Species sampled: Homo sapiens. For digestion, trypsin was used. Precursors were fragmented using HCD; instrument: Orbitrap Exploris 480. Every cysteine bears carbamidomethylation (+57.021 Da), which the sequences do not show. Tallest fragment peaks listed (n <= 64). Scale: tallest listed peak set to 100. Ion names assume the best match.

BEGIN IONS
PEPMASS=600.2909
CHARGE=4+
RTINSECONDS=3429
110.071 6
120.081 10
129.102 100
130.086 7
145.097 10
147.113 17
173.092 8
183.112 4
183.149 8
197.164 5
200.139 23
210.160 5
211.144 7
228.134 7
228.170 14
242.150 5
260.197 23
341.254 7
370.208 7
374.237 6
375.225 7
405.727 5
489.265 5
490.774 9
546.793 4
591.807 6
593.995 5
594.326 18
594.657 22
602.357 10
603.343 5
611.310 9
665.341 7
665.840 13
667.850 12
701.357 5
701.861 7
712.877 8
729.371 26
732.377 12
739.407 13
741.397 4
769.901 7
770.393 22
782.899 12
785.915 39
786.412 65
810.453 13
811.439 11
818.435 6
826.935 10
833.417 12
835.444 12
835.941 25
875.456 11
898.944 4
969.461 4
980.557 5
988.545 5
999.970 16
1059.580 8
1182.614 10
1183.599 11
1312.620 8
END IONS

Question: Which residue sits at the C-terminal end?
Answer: K = lysine.

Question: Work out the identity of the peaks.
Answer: y1 (147.113); y9^2 (546.793); y10^2 (611.310); y11^2 (667.850); y12^2 (732.377); y13^2 (782.899); y14^2 (833.417); y15^2 (898.944); y17^2 (999.970); b2 (228.134); y1-H2O (129.102); y1-NH3 (130.086); y6-NH3 (786.412); a2 (200.139); imm(H) (110.071); imm(F) (120.081)

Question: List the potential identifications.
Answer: {"NLTASDMTTELEAFAHRPEHK": "99%"}

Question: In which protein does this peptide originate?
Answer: Caspase-1 (CASP1, P29466), residues 205 to 225.

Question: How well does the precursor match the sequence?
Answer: Error in ppm: -1.6 (calculated m/z 600.2919).

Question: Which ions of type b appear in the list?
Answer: b2.

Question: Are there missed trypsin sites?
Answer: Zero missed sites.